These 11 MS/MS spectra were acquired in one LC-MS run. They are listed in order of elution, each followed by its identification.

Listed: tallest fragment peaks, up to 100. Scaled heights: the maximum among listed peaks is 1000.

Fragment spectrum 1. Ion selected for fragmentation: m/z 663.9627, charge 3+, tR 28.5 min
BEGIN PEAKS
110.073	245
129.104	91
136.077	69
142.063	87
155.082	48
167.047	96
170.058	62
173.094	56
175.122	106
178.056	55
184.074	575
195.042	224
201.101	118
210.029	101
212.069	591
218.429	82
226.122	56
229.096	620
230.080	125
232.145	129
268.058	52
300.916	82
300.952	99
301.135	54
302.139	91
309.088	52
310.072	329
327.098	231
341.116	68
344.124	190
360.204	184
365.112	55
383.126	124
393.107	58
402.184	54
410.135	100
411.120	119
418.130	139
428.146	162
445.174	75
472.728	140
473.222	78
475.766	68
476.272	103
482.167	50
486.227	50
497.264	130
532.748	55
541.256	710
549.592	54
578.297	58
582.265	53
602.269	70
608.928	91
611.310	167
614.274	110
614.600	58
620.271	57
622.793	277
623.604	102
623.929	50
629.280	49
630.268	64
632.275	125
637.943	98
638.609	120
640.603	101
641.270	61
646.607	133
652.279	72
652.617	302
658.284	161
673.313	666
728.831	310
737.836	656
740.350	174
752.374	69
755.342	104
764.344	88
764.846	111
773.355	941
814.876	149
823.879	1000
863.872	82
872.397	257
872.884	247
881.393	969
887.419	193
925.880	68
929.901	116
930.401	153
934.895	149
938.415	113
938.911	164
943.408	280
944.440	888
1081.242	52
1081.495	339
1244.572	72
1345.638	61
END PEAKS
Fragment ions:
- 175.122: y1 +R
- 232.145: y2 +G
- 360.204: y3 +Q
- 497.264: y4 +H
- 611.310: y5 +N
- 740.350: y6 +E
- 887.419: y7 +F
- 944.440: y8 +G
- 472.728: y8++
- 1081.495: y9 +H
- 541.256: y9++
- 1244.572: y10 +Y
- 622.793: y10++
- 673.313: y11++ +T
- 737.836: y12++ +E
- 773.355: y13++ +A
- 823.879: y14++ +T
- 549.592: y14+++
- 881.393: y15++ +D
- 938.415: y16++ +N
- 229.096: b2 +NN
- 344.124: b3 +D
- 445.174: b4 +T
- 532.748: y9-NH3++
- 614.274: y10-NH3++
- 728.831: y12-H2O++
- 764.344: y13-H2O++
- 764.846: y13-NH3++
- 814.876: y14-H2O++
- 872.397: y15-H2O++
- 872.884: y15-NH3++
- 929.901: y16-NH3++
- 212.069: b2-NH3
- 327.098: b3-NH3
- 428.146: b4-NH3
- 201.101: a2
- 658.284: p-NH3+++
- 155.082: int. TA-H2O
- 173.094: int. TA
- 230.080: int. ND
- 301.135: int. YH
- 302.139: int. TAE
- 402.184: int. TYH
- 110.073: Imm-H
- 136.077: Imm-Y
- 930.401: y16-NH3++ iso1
- 938.911: y16++ iso1
Hits: {"NNDTAETYHGFENHQGR": 0.99}
Chemical formula: C82H116N28O31 | Intensity explained: 69% | Protein match: Lipid II isoglutaminyl synthase (glutamine-hydrolyzing) subunit GatD (gatD, A0AB35G1G4) | Residues: 148-164

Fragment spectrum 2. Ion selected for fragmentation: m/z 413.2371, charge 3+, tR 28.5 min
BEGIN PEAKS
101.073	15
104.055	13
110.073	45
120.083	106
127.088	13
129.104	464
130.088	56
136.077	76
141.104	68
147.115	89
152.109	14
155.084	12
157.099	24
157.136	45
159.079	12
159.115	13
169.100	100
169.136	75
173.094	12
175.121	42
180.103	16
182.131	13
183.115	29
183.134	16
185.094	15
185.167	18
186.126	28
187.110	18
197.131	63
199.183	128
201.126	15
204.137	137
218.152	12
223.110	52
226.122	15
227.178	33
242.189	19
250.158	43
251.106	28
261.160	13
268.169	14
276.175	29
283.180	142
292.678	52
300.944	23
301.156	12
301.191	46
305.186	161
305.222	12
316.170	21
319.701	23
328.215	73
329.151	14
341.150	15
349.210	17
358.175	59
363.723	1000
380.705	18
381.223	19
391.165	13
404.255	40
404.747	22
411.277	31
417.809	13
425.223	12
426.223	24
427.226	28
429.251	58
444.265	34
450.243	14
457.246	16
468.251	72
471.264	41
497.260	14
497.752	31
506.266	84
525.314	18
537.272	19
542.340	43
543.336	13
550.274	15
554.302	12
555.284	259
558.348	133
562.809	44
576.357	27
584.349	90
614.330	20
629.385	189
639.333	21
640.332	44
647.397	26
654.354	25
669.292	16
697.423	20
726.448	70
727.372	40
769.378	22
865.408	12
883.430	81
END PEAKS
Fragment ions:
- 147.115: y1 +K
- 204.137: y2 +G
- 305.186: y3 +T
- 468.251: y4 +Y
- 555.284: y5 +S
- 654.354: y6 +V
- 769.378: y7 +D
- 883.430: y8 +N
- 506.266: y9++ +K
- 562.809: y10++ +I
- 227.178: b2 +II
- 584.349: b5 +KND
- 292.678: b5++
- 129.104: y1-H2O
- 130.088: y1-NH3
- 186.126: y2-H2O
- 187.110: y2-NH3
- 450.243: y4-H2O
- 537.272: y5-H2O
- 865.408: y8-H2O
- 497.260: y9-H2O++
- 497.752: y9-NH3++
- 169.136: b3-H2O++
- 199.183: a2
- 329.151: int. NDV
- 358.175: int. KND
- 457.246: int. KNDV
- 471.264: int. IKND
- 136.077: Imm-Y
Hits: {"IIKNDVSYTGK": 0.99}
Chemical formula: C55H92N14O18 | Intensity explained: 40% | Protein match: UvrABC system protein A (uvrA, A0AB35FXW6) | Residues: 929-939

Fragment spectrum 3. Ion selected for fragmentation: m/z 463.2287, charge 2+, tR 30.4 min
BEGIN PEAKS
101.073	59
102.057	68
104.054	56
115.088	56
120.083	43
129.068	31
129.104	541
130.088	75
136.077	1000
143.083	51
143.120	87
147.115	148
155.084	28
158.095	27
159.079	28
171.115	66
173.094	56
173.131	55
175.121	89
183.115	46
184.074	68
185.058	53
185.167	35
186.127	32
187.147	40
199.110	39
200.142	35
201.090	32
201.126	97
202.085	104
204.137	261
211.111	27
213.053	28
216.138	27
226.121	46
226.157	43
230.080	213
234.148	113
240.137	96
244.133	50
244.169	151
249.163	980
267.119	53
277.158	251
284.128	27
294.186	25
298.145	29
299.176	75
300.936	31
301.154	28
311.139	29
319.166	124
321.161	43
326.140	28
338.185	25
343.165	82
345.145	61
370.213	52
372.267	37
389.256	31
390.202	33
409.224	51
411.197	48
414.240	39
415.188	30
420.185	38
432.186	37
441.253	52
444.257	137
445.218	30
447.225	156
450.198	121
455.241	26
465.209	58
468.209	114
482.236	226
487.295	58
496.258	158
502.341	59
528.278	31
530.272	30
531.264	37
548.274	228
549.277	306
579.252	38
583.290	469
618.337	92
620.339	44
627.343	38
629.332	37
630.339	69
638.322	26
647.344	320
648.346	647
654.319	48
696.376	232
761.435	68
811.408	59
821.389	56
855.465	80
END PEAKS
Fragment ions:
- 175.121: y1 +R
- 338.185: y2 +Y
- 409.224: y3 +A
- 496.258: y4 +S
- 583.290: y5 +S
- 696.376: y6 +L
- 811.408: y7 +D
- 230.080: b2 +ND
- 343.165: b3 +L
- 158.095: y1-NH3
- 321.161: y2-NH3
- 213.053: b2-NH3
- 326.140: b3-NH3
- 202.085: a2
- 136.077: Imm-Y
Hits: {"NDLSSAYR": 0.99}
Chemical formula: C38H60N12O15 | Intensity explained: 25%

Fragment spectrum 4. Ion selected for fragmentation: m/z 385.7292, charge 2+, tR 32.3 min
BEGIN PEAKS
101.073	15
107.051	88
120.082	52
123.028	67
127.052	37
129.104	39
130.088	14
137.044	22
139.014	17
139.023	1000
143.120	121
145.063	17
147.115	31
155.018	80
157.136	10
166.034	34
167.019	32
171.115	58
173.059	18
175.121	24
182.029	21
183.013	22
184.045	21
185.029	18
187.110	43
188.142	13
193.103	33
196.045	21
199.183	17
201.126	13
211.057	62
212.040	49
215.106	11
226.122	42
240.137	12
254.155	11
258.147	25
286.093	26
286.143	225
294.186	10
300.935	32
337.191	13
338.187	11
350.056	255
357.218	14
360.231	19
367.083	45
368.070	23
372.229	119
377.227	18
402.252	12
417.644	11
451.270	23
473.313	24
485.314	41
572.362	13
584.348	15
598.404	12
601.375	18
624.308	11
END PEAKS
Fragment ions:
- 147.115: y1 +K
- 372.229: y3 +PQ
- 485.314: y4 +L
- 598.404: y5 +I
- 357.218: y6++ +D
- 173.059: b2 +GD
- 286.143: b3 +I
- 129.104: y1-H2O
- 130.088: y1-NH3
- 145.063: a2
- 258.147: a3
- 101.073: Imm-Q
Hits: {"GDILPQK": 0.95}
Chemical formula: C34H59N9O11 | Intensity explained: 18% | Protein match: Small ribosomal subunit protein uS3 (rpsC, A0AB35G0I9) | Residues: 213-219

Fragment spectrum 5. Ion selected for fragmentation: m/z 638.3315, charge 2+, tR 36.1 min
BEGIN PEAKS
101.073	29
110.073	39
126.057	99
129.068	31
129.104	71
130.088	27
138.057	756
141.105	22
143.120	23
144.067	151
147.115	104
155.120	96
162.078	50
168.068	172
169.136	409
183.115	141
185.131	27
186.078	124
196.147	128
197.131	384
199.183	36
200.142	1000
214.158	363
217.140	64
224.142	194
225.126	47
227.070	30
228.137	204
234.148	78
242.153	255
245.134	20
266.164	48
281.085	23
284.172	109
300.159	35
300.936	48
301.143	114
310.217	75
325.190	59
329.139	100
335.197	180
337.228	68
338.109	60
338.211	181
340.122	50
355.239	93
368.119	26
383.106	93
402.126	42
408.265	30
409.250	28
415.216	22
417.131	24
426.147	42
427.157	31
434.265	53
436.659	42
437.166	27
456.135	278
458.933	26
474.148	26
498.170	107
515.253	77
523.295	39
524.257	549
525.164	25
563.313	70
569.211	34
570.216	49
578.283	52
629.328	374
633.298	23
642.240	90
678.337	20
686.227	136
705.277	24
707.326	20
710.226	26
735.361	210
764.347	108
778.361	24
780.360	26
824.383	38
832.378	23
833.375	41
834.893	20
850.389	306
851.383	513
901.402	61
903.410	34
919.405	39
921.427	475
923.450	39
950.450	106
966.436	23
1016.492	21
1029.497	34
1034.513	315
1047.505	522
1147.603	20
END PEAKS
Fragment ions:
- 147.115: y1 +K
- 234.148: y2 +S
- 335.197: y3 +T
- 434.265: y4 +V
- 563.313: y5 +E
- 678.337: y6 +D
- 735.361: y7 +G
- 850.389: y8 +D
- 921.427: y9 +A
- 1034.513: y10 +I
- 1147.603: y11 +L
- 242.153: b2 +QL
- 355.239: b3 +I
- 129.104: y1-H2O
- 130.088: y1-NH3
- 832.378: y8-H2O
- 903.410: y9-H2O
- 224.142: b2-H2O
- 225.126: b2-NH3
- 337.228: b3-H2O
- 338.211: b3-NH3
- 408.265: b4-H2O
- 409.250: b4-NH3
- 523.295: b5-H2O
- 824.383: b8-H2O
- 923.450: b9-H2O
- 101.073: a1
- 214.158: a2
- 629.328: p-H2O++
- 300.159: int. IAD
- 417.131: int. DGDE
Hits: {"QLIADGDEVTSK": 0.99}
Chemical formula: C53H90N14O22 | Intensity explained: 32%
Probable co-eluting peptide: NLPVSGEYMHK, charge 2, m/z 637.82; its peaks: b2 228.137, b3 325.190, y3 415.216, y4 578.283, y5 707.326, y6 764.347, y7 851.383, y8 950.450, y9 1047.505

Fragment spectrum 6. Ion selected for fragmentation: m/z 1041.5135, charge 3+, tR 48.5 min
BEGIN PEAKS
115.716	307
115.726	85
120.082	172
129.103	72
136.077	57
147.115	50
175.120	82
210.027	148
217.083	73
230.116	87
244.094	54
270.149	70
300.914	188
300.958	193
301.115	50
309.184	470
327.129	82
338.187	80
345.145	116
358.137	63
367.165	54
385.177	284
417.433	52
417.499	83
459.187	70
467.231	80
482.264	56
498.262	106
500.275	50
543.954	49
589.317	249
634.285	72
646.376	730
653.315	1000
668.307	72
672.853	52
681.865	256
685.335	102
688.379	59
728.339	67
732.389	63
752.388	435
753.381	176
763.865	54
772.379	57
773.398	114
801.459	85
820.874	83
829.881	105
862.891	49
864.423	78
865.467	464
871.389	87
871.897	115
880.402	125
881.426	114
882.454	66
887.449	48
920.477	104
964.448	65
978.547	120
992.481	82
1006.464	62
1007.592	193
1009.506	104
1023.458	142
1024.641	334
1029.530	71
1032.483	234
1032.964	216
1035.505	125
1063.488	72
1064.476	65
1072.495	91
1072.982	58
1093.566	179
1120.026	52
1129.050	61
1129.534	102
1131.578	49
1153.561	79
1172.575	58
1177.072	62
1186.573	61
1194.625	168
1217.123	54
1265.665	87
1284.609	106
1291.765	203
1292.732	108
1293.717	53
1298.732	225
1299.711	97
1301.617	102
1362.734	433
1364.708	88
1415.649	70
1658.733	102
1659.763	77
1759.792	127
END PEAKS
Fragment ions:
- 175.120: y1 +R
- 653.315: y5
- 752.388: y6 +V
- 865.467: y7 +I
- 978.547: y8 +I
- 1093.566: y9 +D
- 1194.625: y10 +T
- 1265.665: y11 +A
- 1362.734: y12 +P
- 681.865: y12++
- 732.389: y13++ +T
- 882.454: y17++
- 230.116: b2 +QT
- 345.145: b3 +D
- 685.335: b6 +PSR
- 1009.506: b9 +PVQ
- 1172.575: b10 +Y
- 1301.617: b11 +E
- 1415.649: b13 +GG
- 772.379: b15++ +GA
- 1658.733: b16 +D
- 829.881: b16++
- 1759.792: b17 +T
- 880.402: b17++
- 964.448: b19++ +PA
- 1072.495: b21++ +TD
- 1129.050: b22++ +I
- 589.317: y5-CH4SO
- 688.379: y6-CH4SO
- 672.853: y12-H2O++
- 327.129: b3-H2O
- 668.307: b6-NH3
- 864.423: b8-NH3
- 992.481: b9-NH3
- 1284.609: b11-NH3
- 728.339: b14-NH3++
- 763.865: b15-NH3++
- 820.874: b16-H2O++
- 871.389: b17-H2O++
- 871.897: b17-NH3++
- 1006.464: b20-NH3++
- 1063.488: b21-H2O++
- 1120.026: b22-H2O++
- 1177.072: b23-NH3++
- 1035.505: p-NH3+++
- 217.083: int. TD
- 244.094: int. EGG
- 270.149: int. TPA
- 301.115: int. EGGG
- 385.177: int. ADTP
- 498.262: int. PATDI
- 136.077: Imm-Y
Hits: {"QTDPSRPVQYEGGGADTPATDIIVPM[Oxidation]YAR selected as M+1": 0.90}
Chemical formula: C134H209N37O47S | Intensity explained: 52%

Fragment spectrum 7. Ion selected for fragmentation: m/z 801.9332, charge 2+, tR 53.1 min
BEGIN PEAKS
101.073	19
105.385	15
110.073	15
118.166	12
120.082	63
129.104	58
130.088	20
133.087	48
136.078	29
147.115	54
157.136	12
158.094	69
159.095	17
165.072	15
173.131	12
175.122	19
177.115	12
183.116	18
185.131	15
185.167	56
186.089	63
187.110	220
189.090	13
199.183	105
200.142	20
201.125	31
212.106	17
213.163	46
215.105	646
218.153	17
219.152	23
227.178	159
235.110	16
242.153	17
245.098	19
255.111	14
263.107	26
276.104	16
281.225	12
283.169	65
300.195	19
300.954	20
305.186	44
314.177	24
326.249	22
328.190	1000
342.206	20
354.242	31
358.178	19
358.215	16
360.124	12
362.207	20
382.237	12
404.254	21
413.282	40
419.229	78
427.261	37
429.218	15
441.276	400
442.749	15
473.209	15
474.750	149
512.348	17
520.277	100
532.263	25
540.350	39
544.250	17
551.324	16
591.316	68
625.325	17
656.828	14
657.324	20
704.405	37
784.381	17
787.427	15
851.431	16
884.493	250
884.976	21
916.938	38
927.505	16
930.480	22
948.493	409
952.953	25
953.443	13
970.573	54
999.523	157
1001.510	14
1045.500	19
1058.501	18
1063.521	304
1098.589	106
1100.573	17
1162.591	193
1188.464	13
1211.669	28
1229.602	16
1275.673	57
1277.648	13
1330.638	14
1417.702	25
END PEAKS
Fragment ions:
- 147.115: y1 +K
- 218.153: y2 +A
- 305.186: y3 +S
- 362.207: y4 +G
- 419.229: y5 +G
- 520.277: y6 +T
- 591.316: y7 +A
- 704.405: y8 +L
- 851.431: y9 +M[Oxidation]
- 948.493: y10 +P
- 474.750: y10++
- 1063.521: y11 +D
- 532.263: y11++
- 1162.591: y12 +V
- 1275.673: y13 +L
- 215.105: b2 +DV
- 328.190: b3 +L
- 441.276: b4 +L
- 540.350: b5 +V
- 129.104: y1-H2O
- 130.088: y1-NH3
- 200.142: y2-H2O
- 201.125: y2-NH3
- 884.493: y10-CH4SO
- 930.480: y10-H2O
- 442.749: y10-CH4SO++
- 999.523: y11-CH4SO
- 1098.589: y12-CH4SO
- 187.110: a2
- 300.195: a3
- 413.282: a4
- 512.348: a5
- 157.136: int. LA-CO
- 185.131: int. LA
- 185.167: int. VL-CO
- 199.183: int. LL-CO
- 213.163: int. VL
- 227.178: int. LL
- 245.098: int. PM[Oxidation]
- 326.249: int. VLL
- 360.124: int. DPM[Oxidation]
- 429.218: int. PM[Oxidation]LA
- 473.209: int. DPM[Oxidation]L
Hits: {"DVLLVDPM[Oxidation]LATGGSAK": 0.99}
Chemical formula: C69H119N17O24S | Intensity explained: 80%

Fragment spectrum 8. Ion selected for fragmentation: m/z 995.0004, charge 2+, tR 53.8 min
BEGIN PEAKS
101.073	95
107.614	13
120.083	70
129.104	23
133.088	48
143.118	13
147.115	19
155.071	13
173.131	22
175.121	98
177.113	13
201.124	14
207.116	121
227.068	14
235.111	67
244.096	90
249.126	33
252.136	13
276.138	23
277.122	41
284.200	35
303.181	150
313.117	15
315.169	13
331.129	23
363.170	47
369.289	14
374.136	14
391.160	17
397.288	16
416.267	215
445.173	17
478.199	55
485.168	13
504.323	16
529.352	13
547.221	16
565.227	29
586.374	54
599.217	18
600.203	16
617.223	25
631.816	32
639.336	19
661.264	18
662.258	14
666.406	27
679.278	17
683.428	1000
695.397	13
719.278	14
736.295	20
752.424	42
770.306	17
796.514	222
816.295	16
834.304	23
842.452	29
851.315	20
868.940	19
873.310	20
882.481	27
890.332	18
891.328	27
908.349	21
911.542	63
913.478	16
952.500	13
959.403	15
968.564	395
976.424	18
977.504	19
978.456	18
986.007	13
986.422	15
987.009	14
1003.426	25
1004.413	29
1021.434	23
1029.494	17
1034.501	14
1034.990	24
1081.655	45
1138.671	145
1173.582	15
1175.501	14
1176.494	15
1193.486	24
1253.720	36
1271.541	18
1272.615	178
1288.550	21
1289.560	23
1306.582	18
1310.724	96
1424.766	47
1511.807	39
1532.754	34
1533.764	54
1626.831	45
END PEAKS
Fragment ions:
- 175.121: y1 +R
- 303.181: y2 +Q
- 416.267: y3 +I
- 529.352: y4 +I
- 586.374: y5 +G
- 683.428: y6 +P
- 796.514: y7 +I
- 911.542: y8 +D
- 968.564: y9 +G
- 1081.655: y10 +I
- 1138.671: y11 +G
- 1310.724: y13 +GD
- 1424.766: y14 +N
- 1511.807: y15 +S
- 1626.831: y16 +D
- 235.111: b2 +SF
- 363.170: b3 +Q
- 478.199: b4 +D
- 565.227: b5 +S
- 679.278: b6 +N
- 736.295: b7 +G
- 908.349: b9 +DG
- 1021.434: b10 +I
- 1193.486: b12 +GD
- 1306.582: b13 +I
- 666.406: y6-NH3
- 868.940: y17-H2O++
- 547.221: b5-H2O
- 661.264: b6-H2O
- 719.278: b7-NH3
- 834.304: b8-NH3
- 890.332: b9-H2O
- 891.328: b9-NH3
- 1003.426: b10-H2O
- 1004.413: b10-NH3
- 1288.550: b13-H2O
- 207.116: a2
- 244.096: int. QD
- 276.138: int. FQ
- 284.200: int. GII
- 313.117: int. QDS-H2O
- 331.129: int. QDS
- 374.136: int. DSNG
- 445.173: int. QDSN
- 101.073: Imm-Q
- 120.083: Imm-F
- 1289.560: b13-H2O iso1
Hits: {"SFQDSNGDGIGDIPGIIQR": 0.99}
Chemical formula: C84H133N25O31 | Intensity explained: 75%

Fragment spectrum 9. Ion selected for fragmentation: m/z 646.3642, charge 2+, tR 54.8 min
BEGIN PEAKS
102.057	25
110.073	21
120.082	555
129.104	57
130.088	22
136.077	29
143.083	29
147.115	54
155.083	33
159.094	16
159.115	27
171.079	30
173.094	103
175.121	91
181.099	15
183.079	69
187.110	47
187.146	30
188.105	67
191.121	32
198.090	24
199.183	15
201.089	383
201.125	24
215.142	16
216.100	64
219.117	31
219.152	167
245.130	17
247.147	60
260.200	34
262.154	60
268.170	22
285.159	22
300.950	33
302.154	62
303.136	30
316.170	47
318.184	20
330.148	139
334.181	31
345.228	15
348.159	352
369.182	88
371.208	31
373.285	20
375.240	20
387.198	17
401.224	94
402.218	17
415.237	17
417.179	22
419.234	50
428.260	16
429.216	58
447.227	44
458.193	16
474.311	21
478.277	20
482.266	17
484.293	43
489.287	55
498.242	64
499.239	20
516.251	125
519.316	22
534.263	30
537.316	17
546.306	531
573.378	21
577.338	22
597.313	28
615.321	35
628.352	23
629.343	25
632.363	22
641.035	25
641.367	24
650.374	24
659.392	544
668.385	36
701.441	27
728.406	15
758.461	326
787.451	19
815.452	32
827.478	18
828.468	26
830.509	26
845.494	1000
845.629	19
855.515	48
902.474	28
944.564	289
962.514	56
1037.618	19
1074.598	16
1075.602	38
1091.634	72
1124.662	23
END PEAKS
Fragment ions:
- 175.121: y1 +R
- 262.154: y2 +S
- 375.240: y3 +I
- 489.287: y4 +N
- 546.306: y5 +G
- 659.392: y6 +L
- 758.461: y7 +V
- 845.494: y8 +S
- 944.564: y9 +V
- 1091.634: y10 +F
- 201.089: b2 +EA
- 348.159: b3 +F
- 447.227: b4 +V
- 534.263: b5 +S
- 245.130: y2-NH3
- 827.478: y8-H2O
- 828.468: y8-NH3
- 1074.598: y10-NH3
- 537.316: y10-H2O++
- 183.079: b2-H2O
- 330.148: b3-H2O
- 429.216: b4-H2O
- 516.251: b5-H2O
- 615.321: b6-H2O
- 728.406: b7-H2O
- 102.057: a1
- 173.094: a2
- 419.234: a4
- 159.115: int. VS-CO
- 187.110: int. VS
- 191.121: int. AF-CO
- 201.125: int. IS
- 219.117: int. AF
- 219.152: int. FV-CO
- 247.147: int. FV
- 285.159: int. LGN
- 316.170: int. FVS-H2O
- 318.184: int. AFV
- 334.181: int. FVS
- 120.082: Imm-F
Hits: {"EAFVSVLGNISR": 0.99}
Chemical formula: C57H94N16O18 | Intensity explained: 75%

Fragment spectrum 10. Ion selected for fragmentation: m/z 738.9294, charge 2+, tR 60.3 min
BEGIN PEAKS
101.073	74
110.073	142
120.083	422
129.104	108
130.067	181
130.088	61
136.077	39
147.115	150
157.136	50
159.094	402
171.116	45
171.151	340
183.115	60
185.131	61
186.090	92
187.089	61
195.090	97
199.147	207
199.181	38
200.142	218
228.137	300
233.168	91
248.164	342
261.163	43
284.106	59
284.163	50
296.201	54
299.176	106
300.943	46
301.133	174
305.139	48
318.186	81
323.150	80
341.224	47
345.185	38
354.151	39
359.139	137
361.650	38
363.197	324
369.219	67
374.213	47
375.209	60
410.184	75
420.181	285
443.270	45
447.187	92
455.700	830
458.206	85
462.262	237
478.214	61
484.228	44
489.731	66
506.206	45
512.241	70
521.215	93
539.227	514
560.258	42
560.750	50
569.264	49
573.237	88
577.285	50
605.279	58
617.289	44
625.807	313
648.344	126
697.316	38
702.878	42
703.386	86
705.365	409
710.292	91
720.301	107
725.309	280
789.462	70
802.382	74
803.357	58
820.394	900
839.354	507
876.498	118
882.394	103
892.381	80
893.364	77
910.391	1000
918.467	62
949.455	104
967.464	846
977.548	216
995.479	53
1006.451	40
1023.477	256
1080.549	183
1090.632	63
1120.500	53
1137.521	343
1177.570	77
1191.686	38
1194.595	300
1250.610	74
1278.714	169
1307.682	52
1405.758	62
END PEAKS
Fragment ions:
- 147.115: y1 +K
- 789.462: y7
- 876.498: y8 +S
- 977.548: y9 +T
- 1090.632: y10 +L
- 1191.686: y11 +T
- 1278.714: y12 +S
- 199.147: b2 +VV
- 129.104: y1-H2O
- 130.088: y1-NH3
- 369.219: b4-H2O
- 171.151: a2
Hits: {"VVSTLTSGVEMLLK": 0.90}
Chemical formula: C65H117N15O21S | Intensity explained: 10% | Protein match: Dihydrolipoyl dehydrogenase (lpdA, A0AB35G0N3) | Residues: 96-109

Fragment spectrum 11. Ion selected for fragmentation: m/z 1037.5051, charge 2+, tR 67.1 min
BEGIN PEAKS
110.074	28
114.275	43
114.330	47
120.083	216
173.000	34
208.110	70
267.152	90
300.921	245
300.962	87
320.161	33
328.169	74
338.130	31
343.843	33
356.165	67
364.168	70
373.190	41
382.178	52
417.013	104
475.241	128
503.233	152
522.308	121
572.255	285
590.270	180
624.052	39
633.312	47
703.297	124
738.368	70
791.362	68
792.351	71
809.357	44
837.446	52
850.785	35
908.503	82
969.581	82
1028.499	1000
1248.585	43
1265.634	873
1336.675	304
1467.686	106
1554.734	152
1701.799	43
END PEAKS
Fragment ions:
- 522.308: y4
- 738.368: y6 +TD
- 837.446: y7 +V
- 1265.634: y11
- 633.312: y11++
- 1336.675: y12 +A
- 1467.686: y13 +M
- 1554.734: y14 +S
- 1701.799: y15 +F
- 373.190: b3 +QPF
- 809.357: b7
- 1248.585: y11-NH3
- 208.110: b2-H2O
- 356.165: b3-NH3
- 503.233: b4-NH3
- 590.270: b5-NH3
- 791.362: b7-H2O
- 792.351: b7-NH3
- 1028.499: p-H2O++
- 364.168: int. FFS-H2O
- 382.178: int. FFS
- 120.083: Imm-F
Hits: {"QPFFSMAPMEAVTDTVFR": 0.90}
Chemical formula: C94H140N22O27S2 | Intensity explained: 70%

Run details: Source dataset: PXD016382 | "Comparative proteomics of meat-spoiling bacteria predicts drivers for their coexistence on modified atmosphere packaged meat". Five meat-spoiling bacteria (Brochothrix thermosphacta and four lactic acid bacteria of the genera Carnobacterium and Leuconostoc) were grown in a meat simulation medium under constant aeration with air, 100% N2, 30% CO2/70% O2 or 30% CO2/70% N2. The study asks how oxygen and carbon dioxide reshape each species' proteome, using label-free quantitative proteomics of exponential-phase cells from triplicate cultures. The sample: material: bacterial cells; medium: meat simulation medium; time: exponential growth phase. Proteins were subjected to digestion with trypsin. Fragment spectra were generated by HCD and measured on Q Exactive HF-X.